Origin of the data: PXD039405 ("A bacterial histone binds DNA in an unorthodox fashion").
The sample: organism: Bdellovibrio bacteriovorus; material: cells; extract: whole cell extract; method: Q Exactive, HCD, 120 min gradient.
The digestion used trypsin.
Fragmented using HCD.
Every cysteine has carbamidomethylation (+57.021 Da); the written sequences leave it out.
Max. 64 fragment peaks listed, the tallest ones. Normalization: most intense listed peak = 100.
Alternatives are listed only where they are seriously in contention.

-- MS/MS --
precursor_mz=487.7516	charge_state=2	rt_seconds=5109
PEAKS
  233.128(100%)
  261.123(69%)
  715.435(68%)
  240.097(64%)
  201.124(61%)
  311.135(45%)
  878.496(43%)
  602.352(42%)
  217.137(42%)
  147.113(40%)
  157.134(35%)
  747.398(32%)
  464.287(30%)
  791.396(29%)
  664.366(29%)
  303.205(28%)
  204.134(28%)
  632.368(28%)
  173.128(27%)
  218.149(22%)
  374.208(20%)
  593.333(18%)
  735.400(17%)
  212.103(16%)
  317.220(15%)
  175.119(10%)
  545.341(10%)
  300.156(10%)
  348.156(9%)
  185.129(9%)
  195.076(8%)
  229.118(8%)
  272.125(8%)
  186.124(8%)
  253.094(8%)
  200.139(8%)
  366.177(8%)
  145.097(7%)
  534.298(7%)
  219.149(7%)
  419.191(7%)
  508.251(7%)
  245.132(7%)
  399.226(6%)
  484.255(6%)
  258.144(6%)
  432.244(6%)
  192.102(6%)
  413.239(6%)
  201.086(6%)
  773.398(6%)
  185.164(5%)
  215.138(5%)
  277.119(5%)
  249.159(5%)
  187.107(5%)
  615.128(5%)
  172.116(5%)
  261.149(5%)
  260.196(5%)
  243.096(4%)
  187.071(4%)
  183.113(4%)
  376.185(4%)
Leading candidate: (-17.03)-QQAAEFVAK
Posterior probability: 99%
Other contenders: none close
Error: +1.8 ppm; Share of listed intensity explained: 33%; Backbone bonds with an ion: 7 of 8; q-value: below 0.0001; Species: Bdellovibrio bacteriovorus; Neutral mass: 973.489 Da; Order not shown by the fragments: Q1-Q2
Ions assigned:
147.113 → y1
200.139 → y2-H2O
201.124 → y2-NH3
212.103 → a2
218.149 → y2
240.097 → b2
272.125 → int. AAE
311.135 → b3
317.220 → y3
348.156 → int. AEF
376.185 → int. EFV
419.191 → int. AAEF
464.287 → y4
593.333 → y5
664.366 → y6
735.400 → y7